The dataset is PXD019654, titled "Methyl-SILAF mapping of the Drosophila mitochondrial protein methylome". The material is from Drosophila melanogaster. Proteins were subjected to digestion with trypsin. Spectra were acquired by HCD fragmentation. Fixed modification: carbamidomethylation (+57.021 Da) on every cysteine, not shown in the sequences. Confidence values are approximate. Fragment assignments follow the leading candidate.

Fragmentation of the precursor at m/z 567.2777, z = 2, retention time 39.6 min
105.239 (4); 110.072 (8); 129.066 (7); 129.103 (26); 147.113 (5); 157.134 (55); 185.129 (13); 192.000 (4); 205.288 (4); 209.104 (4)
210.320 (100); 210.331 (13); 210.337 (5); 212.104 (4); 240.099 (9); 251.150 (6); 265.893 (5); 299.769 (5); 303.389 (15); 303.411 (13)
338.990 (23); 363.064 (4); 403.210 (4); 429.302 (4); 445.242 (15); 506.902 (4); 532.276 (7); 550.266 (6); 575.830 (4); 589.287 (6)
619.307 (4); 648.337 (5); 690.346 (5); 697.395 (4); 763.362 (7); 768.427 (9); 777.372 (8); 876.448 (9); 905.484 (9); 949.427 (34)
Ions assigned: {"147.11": "y1", "445.24": "y4", "532.28": "y5", "619.31": "y6", "690.35": "y7", "777.37": "y8", "949.43": "y10", "185.13": "b2", "129.10": "y1-H2O", "157.13": "a2"}
Interpretation: AIGDSASSPNSK
Certainty: firm
Calculated monoisotopic mass: 1132.5360 Da; Explained intensity: 36%; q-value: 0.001; Measured neutral mass: 1132.541 Da; Order not shown by the fragments: A1-I2, G3-D4, P9-S11